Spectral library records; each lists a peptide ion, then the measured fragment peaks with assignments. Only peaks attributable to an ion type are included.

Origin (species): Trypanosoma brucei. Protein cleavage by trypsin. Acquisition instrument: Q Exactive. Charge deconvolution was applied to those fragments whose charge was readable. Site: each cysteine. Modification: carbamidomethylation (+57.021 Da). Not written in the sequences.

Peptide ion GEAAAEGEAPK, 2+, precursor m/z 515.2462
102.055 38 "immonium E"
129.102 18 "y1-H2O"
130.086 7 "y1-NH3"
147.113 13 "y1"
159.077 8 "a2"
169.061 38 "b2-H2O"
187.071 29 "b2"
226.155 16 "y2-H2O"
244.166 100 "y2"
254.115 3 "internal EAA-H2O"
258.109 22 "b3"
272.123 2 "internal EAA"
298.103 91 "internal EGE-H2O"
315.203 39 "y3"
316.115 12 "internal EGE"
329.146 13 "b4"
355.163 3 "internal GEAP"
382.173 4 "b5-H2O"
400.183 9 "b5"
444.247 4 "y4"
501.268 77 "y5"
511.217 5 "b6-H2O"
843.424 8 "y9"
Confidence: 98%